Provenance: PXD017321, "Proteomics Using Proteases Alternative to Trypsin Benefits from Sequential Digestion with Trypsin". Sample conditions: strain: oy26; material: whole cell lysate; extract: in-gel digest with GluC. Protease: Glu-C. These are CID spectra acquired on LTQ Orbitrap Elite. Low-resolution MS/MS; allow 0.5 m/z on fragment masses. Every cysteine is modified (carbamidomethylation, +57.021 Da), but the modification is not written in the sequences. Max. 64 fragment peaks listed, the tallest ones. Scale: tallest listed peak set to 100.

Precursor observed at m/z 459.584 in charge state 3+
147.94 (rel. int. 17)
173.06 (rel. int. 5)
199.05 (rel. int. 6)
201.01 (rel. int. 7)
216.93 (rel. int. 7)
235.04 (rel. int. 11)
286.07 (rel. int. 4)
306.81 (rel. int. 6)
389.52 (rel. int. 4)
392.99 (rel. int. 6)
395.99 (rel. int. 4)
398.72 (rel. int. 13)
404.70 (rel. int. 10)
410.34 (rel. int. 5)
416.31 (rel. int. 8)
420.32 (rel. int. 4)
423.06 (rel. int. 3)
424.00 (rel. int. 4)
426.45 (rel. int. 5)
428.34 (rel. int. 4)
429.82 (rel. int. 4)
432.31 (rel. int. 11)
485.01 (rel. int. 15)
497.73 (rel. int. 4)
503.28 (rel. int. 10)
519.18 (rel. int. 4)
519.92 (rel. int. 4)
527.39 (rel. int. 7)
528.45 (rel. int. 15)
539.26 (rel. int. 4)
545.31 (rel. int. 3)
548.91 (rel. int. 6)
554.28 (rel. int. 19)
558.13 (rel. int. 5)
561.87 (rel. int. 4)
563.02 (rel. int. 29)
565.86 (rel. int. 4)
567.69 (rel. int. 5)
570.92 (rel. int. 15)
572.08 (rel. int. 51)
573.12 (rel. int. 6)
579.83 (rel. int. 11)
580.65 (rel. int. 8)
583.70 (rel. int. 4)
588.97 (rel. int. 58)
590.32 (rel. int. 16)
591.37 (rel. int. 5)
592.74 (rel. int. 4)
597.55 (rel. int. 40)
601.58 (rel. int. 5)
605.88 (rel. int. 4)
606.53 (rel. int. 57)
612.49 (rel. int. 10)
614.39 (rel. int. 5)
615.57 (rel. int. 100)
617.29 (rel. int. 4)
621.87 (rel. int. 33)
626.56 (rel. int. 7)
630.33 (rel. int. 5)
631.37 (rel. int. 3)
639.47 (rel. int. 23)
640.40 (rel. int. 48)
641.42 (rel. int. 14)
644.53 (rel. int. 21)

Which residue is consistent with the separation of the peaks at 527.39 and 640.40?
Observed difference: 113.01. Matching residue: leucine or isoleucine (L/I). Residue mass: 113.08.

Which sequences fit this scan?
{"VTARVIKAESSSE": 0.99}

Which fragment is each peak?
147.94	y1
235.04	y2
588.97	y11++
639.47	y12++
201.01	b2
428.34	b4
527.39	b5
640.40	b6
485.01	b9++
528.45	b10++
572.08	b11++
615.57	b12++
579.83	y11-H2O++
563.02	b11-H2O++
606.53	b12-H2O++
173.06	a2
641.42	b6 isotope

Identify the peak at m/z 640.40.
Peak at m/z 640.40, assigned b6: the first 6 residues (VTARVI), charge 1+.

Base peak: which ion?
Peak at m/z 615.57, assigned b12++: the first 12 residues (VTARVIKAESSS), charge 2+.

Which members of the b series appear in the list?
b2, b4, b5, b6, b9, b10, b11 and b12.

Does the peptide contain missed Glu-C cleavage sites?
1, after E9.